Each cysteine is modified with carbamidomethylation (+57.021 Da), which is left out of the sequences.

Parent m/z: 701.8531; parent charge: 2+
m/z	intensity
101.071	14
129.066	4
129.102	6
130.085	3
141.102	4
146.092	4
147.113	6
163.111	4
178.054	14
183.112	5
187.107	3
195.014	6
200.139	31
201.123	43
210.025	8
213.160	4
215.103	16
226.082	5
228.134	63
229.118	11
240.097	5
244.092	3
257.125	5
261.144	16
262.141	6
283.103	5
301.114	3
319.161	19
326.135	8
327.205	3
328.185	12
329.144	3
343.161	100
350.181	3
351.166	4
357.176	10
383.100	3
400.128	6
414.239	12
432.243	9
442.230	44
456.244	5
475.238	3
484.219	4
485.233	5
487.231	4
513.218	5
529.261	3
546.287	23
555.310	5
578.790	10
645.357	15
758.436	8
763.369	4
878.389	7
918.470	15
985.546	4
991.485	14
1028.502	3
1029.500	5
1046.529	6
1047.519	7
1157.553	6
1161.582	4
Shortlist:
  DIQQCLVNIGDK, probability 0.99
Modified residues: only the fixed ones
Monoisotopic mass: 1401.6922 Da
Precursor mass error: -0.4 ppm
Intensity explained: 35%
Backbone bonds with an ion: 10 of 11
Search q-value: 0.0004
Neutral mass: 1401.692 Da
Peak annotations:
101.071	14	imm. Q
129.066	4	none
129.102	6	y(1)-H2O
130.085	3	y(1)-NH3
141.102	4	none
146.092	4	none
147.113	6	y(1)
163.111	4	none
178.054	14	none
183.112	5	none
187.107	3	none
195.014	6	none
200.139	31	none
201.123	43	a(2)
210.025	8	none
213.160	4	none
215.103	16	none
226.082	5	none
228.134	63	none
229.118	11	b(2)
240.097	5	none
244.092	3	none
257.125	5	none
261.144	16	none
262.141	6	y(2)
283.103	5	none
301.114	3	none
319.161	19	y(3)
326.135	8	none
327.205	3	internal LVN
328.185	12	none
329.144	3	none
343.161	100	none
350.181	3	none
351.166	4	none
357.176	10	b(3)
383.100	3	none
400.128	6	none
414.239	12	y(4)-H2O
432.243	9	y(4)
442.230	44	none
456.244	5	none
475.238	3	none
484.219	4	none
485.233	5	b(4)
487.231	4	internal CLVN
513.218	5	none
529.261	3	y(5)-NH3
546.287	23	y(5)
555.310	5	none
578.790	10	y(10)-H2O++
645.357	15	y(6)
758.436	8	y(7)
763.369	4	none
878.389	7	none
918.470	15	y(8)
985.546	4	none
991.485	14	none
1028.502	3	none
1029.500	5	y(9)-NH3
1046.529	6	y(9)
1047.519	7	none
1157.553	6	y(10)-NH3
1161.582	4	none

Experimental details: Digested with trypsin. Spectra were recorded on Q Exactive using HCD fragmentation.